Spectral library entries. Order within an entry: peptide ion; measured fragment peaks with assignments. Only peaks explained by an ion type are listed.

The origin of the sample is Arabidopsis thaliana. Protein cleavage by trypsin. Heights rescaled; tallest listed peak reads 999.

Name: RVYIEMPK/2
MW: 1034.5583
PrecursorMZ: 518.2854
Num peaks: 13
147.113 122 y1
226.154 150 y2-H2O
243.132 22 int(IE)
244.164 552 y2
402.208 23 b3-NH3
419.236 25 b3
509.770 18 parent-NH3^2
532.319 95 b4
633.364 166 a5
644.339 83 b5-NH3
661.363 999 b5
764.410 383 a6
792.401 807 b6
Match confidence: high

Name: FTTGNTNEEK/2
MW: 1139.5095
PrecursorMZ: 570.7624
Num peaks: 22
147.112 89 y1
216.098 51 int(NT)
221.126 384 a2
231.113 186 b2-H2O
249.123 118 b2
258.145 80 y2-H2O
273.119 23 int(TGN)
276.159 32 y2
387.186 44 y3-H2O
446.701 25 y8^2
502.210 33 y4-NH3
519.236 48 y4
562.245 26 parent-NH3^2
602.282 27 y5-H2O
620.287 104 y5
717.307 31 y6-NH3
734.338 110 y6
774.326 35 y7-NH3
791.351 463 y7
875.387 44 y8-NH3
892.401 999 y8
993.441 262 y9
Match confidence: very high

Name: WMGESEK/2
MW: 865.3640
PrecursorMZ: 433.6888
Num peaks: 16
147.113 296 y1
159.093 672 imm(W)
217.081 86 int(ES)
256.093 28 int(GES-H2O)
258.144 103 y2-H2O
274.101 19 int(GES)
276.155 52 y2
290.131 117 a2
345.177 32 y3-H2O
363.187 358 y3
425.175 267 parent-NH3^2
474.222 35 y4-H2O
492.230 46 y4
549.251 827 y5
662.282 50 y6-H2O
680.292 999 y6
Match confidence: very high